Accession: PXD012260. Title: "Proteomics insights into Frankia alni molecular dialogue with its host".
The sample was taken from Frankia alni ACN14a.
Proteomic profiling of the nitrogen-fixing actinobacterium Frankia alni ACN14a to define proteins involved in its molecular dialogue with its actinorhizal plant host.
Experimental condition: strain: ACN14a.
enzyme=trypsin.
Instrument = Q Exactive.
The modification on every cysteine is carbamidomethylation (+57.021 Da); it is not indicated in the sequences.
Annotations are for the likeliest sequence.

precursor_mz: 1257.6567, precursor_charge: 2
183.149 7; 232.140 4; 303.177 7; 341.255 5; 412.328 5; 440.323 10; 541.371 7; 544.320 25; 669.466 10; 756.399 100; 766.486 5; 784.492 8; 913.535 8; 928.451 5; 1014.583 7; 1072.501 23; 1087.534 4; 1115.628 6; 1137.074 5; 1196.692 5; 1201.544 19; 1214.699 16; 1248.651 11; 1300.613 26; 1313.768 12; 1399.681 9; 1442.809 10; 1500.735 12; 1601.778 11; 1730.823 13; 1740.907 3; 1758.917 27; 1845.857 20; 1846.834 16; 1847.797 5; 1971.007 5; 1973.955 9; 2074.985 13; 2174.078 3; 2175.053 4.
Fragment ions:
ion	m/z
y_2	232.14
y_3	303.18
b_3	341.26
a_4	412.33
b_4	440.32
b_5	541.37
y_5	544.32
b_6	669.47
y_7	756.40
b_7-H2O	766.49
b_7	784.49
b_8	913.54
y_9	928.45
b_9	1014.58
y_11	1072.50
y_21++	1087.53
b_10	1115.63
y_22++	1137.07
b_11-H2O	1196.69
y_12	1201.54
b_11	1214.70
p-H2O++	1248.65
y_13	1300.61
b_12	1313.77
y_14	1399.68
b_13	1442.81
y_15	1500.74
y_16	1601.78
y_17	1730.82
b_17-H2O	1740.91
b_17	1758.92
y_18	1845.86
b_19	1971.01
y_19	1973.96
y_20	2074.99
First choice: KIVVTKDETTVVEGSGDPDQIAGR
Conf.: 0.99
Molecular formula: C106H180N30O40 | Precursor error: +0.6 ppm | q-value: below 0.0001 | Residues whose order the peaks leave open: K1-I2, G14-S15, G16-D17, P18-D19, Q20-I21, G23-R24